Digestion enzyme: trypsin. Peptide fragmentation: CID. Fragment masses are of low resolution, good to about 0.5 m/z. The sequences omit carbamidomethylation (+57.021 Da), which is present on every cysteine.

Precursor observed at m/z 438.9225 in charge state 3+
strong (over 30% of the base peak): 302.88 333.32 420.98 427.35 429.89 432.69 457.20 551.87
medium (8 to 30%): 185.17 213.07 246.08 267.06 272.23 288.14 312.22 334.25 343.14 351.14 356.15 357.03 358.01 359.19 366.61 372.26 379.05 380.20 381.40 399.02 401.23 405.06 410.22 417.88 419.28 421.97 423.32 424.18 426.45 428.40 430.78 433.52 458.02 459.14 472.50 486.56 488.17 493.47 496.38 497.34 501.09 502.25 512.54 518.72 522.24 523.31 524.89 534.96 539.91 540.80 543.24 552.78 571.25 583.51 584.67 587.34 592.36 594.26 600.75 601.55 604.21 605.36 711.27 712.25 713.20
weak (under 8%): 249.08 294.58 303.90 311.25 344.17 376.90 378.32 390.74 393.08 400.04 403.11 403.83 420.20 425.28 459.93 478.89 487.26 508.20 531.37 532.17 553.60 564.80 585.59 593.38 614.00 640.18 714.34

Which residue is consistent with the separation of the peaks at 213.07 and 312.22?
Measured gap 99.15 versus residue mass 99.07: a match to valine (V).

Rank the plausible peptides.
LVVIASGAFNAPR (almost certain, 99%)

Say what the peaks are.
y2	272.23
y3	343.14
y4	457.20
y5	604.21
y5++	302.88
y7++	366.61
y8++	410.22
y10++	502.25
y11++	551.87
b2	213.07
b3	312.22
b5	496.38
b8	711.27
b8++	356.15
b9++	429.89
b11++	522.24
b9-H2O++	420.98
y4 13C	458.02
b8 13C	712.25

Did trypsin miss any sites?
No.

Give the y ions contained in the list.
y2, y3, y4, y5, y7, y8, y10 and y11.

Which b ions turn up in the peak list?
b2, b3, b5, b8, b9 and b11.

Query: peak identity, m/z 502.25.
The peak at m/z 502.25 belongs to y10++, i.e. the last 10 residues (IASGAFNAPR), charge 2+.